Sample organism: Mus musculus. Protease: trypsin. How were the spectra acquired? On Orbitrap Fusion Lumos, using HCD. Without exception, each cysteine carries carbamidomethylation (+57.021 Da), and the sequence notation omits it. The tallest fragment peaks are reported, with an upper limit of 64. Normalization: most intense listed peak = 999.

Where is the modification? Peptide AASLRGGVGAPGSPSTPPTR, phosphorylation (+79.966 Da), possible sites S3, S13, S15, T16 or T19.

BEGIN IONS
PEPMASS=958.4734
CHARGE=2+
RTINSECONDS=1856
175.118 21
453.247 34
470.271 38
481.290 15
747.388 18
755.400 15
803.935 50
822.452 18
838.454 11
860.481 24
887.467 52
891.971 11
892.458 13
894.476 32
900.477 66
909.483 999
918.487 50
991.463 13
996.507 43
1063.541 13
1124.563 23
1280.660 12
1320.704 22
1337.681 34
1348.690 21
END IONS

The position is S3, as in AAS(+79.97)LRGGVGAPGSPSTPPTR. ion(s): y17(2+) at 803.935, y10 at 996.507 and y15 at 1337.681 | fits: S3 | does not fit: S13. Evidence: y17(2+) at 803.935, y10 at 996.507 and y15 at 1337.681. Fits S3. Does not fit S15. The modification must be on S3, not on T16, to fit y17(2+) at 803.935, y10 at 996.507 and y15 at 1337.681.

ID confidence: 0.99
Peak identities: 175.118 is y1 | 453.247 is y4-NH3 | 470.271 is y4 | 481.290 is b5-H3PO4 | 747.388 is y16(2+) | 755.400 is y7 | 803.935 is y17(2+) | 822.452 is b10-H3PO4 | 838.454 is y18-H3PO4(2+) | 909.483 is p-H3PO4(2+) | 996.507 is y10 | 1124.563 is y12 | 1280.660 is y14 | 1337.681 is y15 | 1348.690 is b16-H3PO4